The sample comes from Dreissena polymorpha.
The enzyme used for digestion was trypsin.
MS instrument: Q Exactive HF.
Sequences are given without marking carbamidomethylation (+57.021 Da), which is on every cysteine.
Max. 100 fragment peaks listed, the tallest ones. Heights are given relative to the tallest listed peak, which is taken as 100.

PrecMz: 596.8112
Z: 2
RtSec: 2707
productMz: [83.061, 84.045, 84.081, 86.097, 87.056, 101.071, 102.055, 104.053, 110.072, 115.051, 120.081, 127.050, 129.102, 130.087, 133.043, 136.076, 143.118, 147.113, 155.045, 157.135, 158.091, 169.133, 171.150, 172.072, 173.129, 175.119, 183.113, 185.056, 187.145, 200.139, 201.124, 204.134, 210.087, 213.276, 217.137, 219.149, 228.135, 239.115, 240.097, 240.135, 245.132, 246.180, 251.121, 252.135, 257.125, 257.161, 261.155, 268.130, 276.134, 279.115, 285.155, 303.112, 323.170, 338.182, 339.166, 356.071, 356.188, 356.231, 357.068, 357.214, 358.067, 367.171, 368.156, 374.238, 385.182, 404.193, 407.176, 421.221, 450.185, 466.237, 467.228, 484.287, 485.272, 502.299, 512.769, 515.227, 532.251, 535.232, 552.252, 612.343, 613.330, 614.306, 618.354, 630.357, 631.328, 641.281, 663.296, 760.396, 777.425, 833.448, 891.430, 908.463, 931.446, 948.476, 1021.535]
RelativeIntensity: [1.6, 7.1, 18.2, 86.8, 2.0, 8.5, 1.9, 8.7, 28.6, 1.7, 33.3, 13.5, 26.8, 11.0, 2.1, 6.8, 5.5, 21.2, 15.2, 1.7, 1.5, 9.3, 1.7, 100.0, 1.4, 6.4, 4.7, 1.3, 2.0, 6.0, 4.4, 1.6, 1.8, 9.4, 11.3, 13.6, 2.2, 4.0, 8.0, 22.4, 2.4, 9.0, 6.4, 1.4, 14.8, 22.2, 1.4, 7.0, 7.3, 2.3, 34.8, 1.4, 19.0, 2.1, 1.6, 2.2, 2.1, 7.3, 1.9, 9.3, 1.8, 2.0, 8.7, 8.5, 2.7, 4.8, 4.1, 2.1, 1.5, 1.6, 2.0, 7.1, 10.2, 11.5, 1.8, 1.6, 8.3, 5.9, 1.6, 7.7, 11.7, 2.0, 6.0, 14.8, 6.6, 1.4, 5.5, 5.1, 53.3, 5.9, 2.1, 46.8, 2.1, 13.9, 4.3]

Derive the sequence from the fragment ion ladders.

The precursor at m/z 596.8112, charge 2+, has a neutral mass of 1191.608 Da.

y ladder, read from the C-terminal end, beginning with water plus a proton (19.018):
y1 147.113: +128.095 = K
y2 246.180: +99.067 = V
y3 374.238: +128.058 = Q
y4 502.299: +128.061 = Q
y5 630.357: +128.058 = Q
y6 777.425: +147.068 = F
y7 908.463: +131.038 = M
Interval from the last y ion to the full peptide (MH+): 284.15 = a gap (could be Q + R, in either order)

b ladder (N-terminus first), start = proton (1.007):
b2 172.072: +171.065 = a gap (could be G + N, in either order)
b3 285.155: +113.083 = L/I

That gives [gap 171.065]LMFQQQVK; these steps do not settle the rest. Any L could be I.

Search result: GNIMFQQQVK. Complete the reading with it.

Gap 171.065 -> GN (171.064)
The peptide's calculated mass is 1191.607 Da.

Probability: 0.99
Ions assigned:
imm Q-NH3 84.05
imm K-NH3 84.08
imm L/I 86.10
imm N 87.06
imm Q 101.07
imm M 104.05
imm F 120.08
y1-H2O 129.10
y1-NH3 130.09
y1 147.11
b2-NH3 155.05
b2 172.07
internal NI-CO 200.14
internal IM-CO 217.14
internal NI 228.14
internal IM 245.13
y2 246.18
internal MF-CO 251.12
internal QQ 257.13
a3 257.16
b3-NH3 268.13
internal FQ 276.13
internal MF 279.12
b3 285.16
y3-H2O 356.23
y3-NH3 357.21
y3 374.24
internal QQQ 385.18
internal FQQ 404.19
internal MFQ 407.18
y4-H2O 484.29
y4-NH3 485.27
y4 502.30
internal FQQQ 532.25
internal MFQQ 535.23
y5-NH3 613.33
y5 630.36
y6-NH3 760.40
y6 777.43
y7-NH3 891.43
y7 908.46